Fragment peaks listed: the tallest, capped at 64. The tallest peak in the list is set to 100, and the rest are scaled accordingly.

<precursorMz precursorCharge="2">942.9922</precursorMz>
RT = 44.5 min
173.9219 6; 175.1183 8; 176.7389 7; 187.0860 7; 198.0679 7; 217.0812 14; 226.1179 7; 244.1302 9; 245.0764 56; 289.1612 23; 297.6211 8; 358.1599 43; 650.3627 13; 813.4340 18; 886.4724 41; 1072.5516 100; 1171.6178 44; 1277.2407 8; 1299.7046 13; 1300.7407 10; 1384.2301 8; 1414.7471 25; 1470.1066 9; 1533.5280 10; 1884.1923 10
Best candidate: DEILDKVWGNEVVVGGR
Confidence in the match: firm, 99%
Also possible: none close
Elemental formula: C83H133N23O27 | Calculated monoisotopic mass: 1883.9741 Da | Error: -2.3 ppm | Intensity explained: 80% | Bond coverage: 9 of 16 | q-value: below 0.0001 | Organism: Flavobacterium johnsoniae
Labelled peaks:
175.1183  y1
217.0812  a2
244.1302  int. DK
245.0764  b2
289.1612  y3
358.1599  b3
650.3627  y12 2+
813.4340  b7
886.4724  y9
1072.5516  y10
1171.6178  y11
1299.7046  y12
1414.7471  y13

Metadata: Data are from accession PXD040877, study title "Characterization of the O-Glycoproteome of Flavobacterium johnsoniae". The sample comes from Flavobacterium johnsoniae UW101. Sample details: strain: UW101; extract: SDS-PAGE gel bands, trypsin digest. Enzyme: trypsin. Instrument | Orbitrap Fusion Lumos.